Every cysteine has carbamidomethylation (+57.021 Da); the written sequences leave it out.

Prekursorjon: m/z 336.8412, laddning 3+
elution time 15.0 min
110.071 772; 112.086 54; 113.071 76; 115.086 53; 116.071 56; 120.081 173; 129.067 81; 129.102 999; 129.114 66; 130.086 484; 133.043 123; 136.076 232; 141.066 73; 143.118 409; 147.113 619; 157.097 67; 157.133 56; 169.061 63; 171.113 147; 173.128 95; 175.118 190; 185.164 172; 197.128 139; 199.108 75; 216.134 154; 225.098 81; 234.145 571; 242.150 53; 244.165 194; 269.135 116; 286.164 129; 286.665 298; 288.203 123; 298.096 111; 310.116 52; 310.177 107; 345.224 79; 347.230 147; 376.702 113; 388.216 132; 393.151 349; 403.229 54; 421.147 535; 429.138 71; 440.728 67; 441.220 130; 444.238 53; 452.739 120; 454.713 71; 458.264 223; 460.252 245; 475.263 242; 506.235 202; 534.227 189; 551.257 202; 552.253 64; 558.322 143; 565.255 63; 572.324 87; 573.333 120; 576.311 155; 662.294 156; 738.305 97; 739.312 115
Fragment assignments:
- y1+ +K, 147.113
- y2+ +S, 234.145
- y3+ +I, 347.230
- b2+ +(pyro)-EG, 169.061
- b4+ +DH, 421.147
- b5+ +L, 534.227
- b6+ +Q, 662.294
- y1-H2O+, 129.102
- y1-NH3+, 130.086
- y2-H2O+, 216.134
- y4-NH3+, 458.264
- y8-NH3++, 440.728
- a2+, 141.066
- a4+, 393.151
- a5+, 506.235
- internal GDH, 310.116
- imm. H, 110.071
Best hit: (pyro)-EGDHLQISK 0.70
Neutral mass: 1007.502 Da

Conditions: The study's record names Homo sapiens and Mus musculus. Sample conditions: strain: C57BL/6; material: cerebellum; genotype: Sacs knockout; extract: whole tissue lysate (8 M urea); method: Orbitrap Exploris 480. The protease used was trypsin. Fragmentation by HCD.